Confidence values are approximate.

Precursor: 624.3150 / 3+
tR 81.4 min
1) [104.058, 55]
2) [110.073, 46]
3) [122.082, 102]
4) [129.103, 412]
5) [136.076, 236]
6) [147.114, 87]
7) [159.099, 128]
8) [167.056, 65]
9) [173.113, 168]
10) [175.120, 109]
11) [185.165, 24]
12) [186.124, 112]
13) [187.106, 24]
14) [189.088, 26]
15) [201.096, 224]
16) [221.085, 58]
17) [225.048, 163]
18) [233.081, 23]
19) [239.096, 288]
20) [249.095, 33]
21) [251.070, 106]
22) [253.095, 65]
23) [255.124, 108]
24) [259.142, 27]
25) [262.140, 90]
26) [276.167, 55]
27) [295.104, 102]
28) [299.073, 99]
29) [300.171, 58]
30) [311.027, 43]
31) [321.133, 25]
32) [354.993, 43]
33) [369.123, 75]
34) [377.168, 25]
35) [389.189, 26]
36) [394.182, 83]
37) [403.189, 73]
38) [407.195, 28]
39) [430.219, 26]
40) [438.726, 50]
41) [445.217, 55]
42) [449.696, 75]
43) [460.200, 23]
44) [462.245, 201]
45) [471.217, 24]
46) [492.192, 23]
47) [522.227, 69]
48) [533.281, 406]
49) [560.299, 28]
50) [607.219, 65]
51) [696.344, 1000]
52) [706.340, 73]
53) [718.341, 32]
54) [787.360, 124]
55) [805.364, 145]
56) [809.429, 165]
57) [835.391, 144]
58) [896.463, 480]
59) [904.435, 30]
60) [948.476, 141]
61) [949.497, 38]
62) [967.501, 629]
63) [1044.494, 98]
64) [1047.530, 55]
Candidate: GKETSTNSVASIYAWTR (prob. 0.99)
Modifications: none | Formula: C81H127N23O28 | Theoretical neutral mass: 1869.9221 Da | Mass error: +0.6 ppm | Intensity explained: 54% | Cleavages seen: 11 of 16 | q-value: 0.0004 | Organism: Paramecium tetraurelia | Order taken from the database: G1-K2, E3-N7
Explained peaks:
175.120  y1
276.167  y2
462.245  y3
533.281  y4
696.344  y5
809.429  y6
896.463  y7
967.501  y8
186.124  b2
718.341  b7
805.364  b8
403.189  b8^2
904.435  b9
259.142  y2-NH3
445.217  y3-NH3
949.497  y8-H2O
787.360  b8-H2O
394.182  b8-H2O^2
1044.494  b11-H2O
187.106  int(SV)
189.088  int(TS)
136.076  immonium Y

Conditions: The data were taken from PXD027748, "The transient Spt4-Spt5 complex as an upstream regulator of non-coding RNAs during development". The analysed material came from Paramecium tetraurelia. Anti-FLAG M2 agarose immunoprecipitation from whole-cell lysates, glycine or 3xFLAG peptide elution; TCEP reduction, MMTS blocking, trypsin digestion; nanoACQUITY RP-18 nano-LC, 160 min ACN gradient, Q Exactive data-dependent MS/MS. Sample conditions: material: whole-cell extract; time: beginning of sexual cycle (meiosis); medium: WGP medium, then starved; extract: anti-FLAG immunoprecipitate. For digestion, trypsin was used. Note that the instrument was Q Exactive.